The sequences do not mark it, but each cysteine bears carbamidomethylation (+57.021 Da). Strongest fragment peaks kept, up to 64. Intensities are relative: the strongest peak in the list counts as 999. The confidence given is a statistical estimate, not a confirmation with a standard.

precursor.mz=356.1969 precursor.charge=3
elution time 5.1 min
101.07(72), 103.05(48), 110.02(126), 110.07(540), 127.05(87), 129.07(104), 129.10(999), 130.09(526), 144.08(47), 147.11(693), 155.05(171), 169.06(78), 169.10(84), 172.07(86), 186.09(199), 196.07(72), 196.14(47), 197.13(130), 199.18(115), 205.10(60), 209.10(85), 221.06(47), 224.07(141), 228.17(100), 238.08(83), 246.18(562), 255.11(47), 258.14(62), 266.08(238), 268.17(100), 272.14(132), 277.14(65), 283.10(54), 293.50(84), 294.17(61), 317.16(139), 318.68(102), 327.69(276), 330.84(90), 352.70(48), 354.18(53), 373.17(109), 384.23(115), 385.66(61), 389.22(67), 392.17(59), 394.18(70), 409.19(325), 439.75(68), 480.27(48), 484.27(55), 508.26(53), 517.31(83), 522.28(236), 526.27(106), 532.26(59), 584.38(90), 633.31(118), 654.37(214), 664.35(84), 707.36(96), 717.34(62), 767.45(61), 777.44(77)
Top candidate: NGQIHRDVK
ID confidence: near certain
Molecular formula: C44H75N17O14
Monoisotopic mass: 1065.5679 Da
Mass error: +0.9 ppm
Bond coverage: 6 of 8
Residues the ladder does not order: N1-G2, R6-D7
Ions assigned:
101.07(72) "Q immonium", 103.05(48) "unknown", 110.02(126) "unknown", 110.07(540) "H immonium", 127.05(87) "unknown", 129.07(104) "unknown", 129.10(999) "y1-H2O", 130.09(526) "y1-NH3", 144.08(47) "a2", 147.11(693) "y1", 155.05(171) "b2-NH3", 169.06(78) "unknown", 169.10(84) "unknown", 172.07(86) "b2", 186.09(199) "internal-GQ", 196.07(72) "unknown", 196.14(47) "unknown", 197.13(130) "unknown", 199.18(115) "unknown", 205.10(60) "unknown", 209.10(85) "unknown", 221.06(47) "unknown", 224.07(141) "unknown", 228.17(100) "y2-H2O", 238.08(83) "unknown", 246.18(562) "y2", 255.11(47) "unknown", 258.14(62) "unknown", 266.08(238) "unknown", 268.17(100) "unknown", 272.14(132) "a3", 277.14(65) "unknown", 283.10(54) "b3-NH3", 293.50(84) "unknown", 294.17(61) "internal-HR", 317.16(139) "unknown", 318.68(102) "y5-H2O++", 327.69(276) "y5++", 330.84(90) "unknown", 352.70(48) "unknown", 354.18(53) "unknown", 373.17(109) "unknown", 384.23(115) "y6++", 385.66(61) "unknown", 389.22(67) "unknown", 392.17(59) "unknown", 394.18(70) "unknown", 409.19(325) "internal-HRD", 439.75(68) "y7-NH3++", 480.27(48) "unknown", 484.27(55) "unknown", 508.26(53) "internal-HRDV", 517.31(83) "y4", 522.28(236) "internal-IHRD", 526.27(106) "unknown", 532.26(59) "b5-H2O", 584.38(90) "unknown", 633.31(118) "unknown", 654.37(214) "y5", 664.35(84) "unknown", 707.36(96) "unknown", 717.34(62) "unknown", 767.45(61) "y6", 777.44(77) "unknown"

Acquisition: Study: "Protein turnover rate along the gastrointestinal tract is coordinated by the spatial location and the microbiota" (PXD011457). Sample species: Mus musculus. Sample conditions: fraction: SAX fraction pH 11. The protein sample was treated with trypsin for digestion. The method of fragmentation was HCD.